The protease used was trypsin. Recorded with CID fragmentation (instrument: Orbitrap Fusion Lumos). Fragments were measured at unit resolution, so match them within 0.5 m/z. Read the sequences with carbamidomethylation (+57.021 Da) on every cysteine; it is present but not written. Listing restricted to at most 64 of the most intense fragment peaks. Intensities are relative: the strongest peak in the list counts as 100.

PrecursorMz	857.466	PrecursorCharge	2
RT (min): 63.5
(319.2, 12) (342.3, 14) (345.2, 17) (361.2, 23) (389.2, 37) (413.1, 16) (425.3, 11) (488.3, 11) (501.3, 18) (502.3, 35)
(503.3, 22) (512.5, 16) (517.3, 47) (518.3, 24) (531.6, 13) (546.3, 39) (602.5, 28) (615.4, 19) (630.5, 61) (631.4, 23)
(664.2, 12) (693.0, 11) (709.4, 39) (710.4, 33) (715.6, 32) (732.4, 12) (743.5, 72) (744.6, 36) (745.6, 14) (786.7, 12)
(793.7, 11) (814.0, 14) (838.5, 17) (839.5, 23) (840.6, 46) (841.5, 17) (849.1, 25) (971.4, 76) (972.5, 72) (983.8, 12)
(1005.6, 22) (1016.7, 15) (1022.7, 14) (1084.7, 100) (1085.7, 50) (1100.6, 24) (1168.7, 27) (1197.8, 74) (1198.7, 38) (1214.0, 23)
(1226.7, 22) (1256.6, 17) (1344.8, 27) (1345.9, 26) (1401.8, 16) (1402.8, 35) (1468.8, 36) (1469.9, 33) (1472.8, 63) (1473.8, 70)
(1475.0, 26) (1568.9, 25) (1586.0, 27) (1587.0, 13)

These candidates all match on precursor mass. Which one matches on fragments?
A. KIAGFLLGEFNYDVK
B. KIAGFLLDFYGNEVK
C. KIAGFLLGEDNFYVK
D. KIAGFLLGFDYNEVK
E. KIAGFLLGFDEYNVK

KIAGFLLDFYGNEVK, candidate B. The matched b and y ions number 13 for A, 17 for B, 12 for C, 13 for D and 13 for E.

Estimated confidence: confident, 99%
Assignments: {"342.3": "a4", "517.3": "b5", "546.3": "y5", "602.5": "a6", "630.5": "b6", "631.4": "b6 isotope", "709.4": "y6", "743.5": "b7", "744.6": "b7 isotope", "793.7": "y14++", "838.5": "y7-H2O", "839.5": "y7-NH3", "840.6": "b8-H2O", "971.4": "y8", "1005.6": "b9", "1084.7": "y9", "1085.7": "y9 isotope", "1168.7": "b10", "1197.8": "y10", "1198.7": "y10 isotope", "1344.8": "y11", "1345.9": "y11 isotope", "1401.8": "y12", "1468.8": "b13", "1469.9": "b13 isotope", "1472.8": "y13", "1473.8": "y13 isotope", "1586.0": "y14", "1587.0": "y14 isotope"}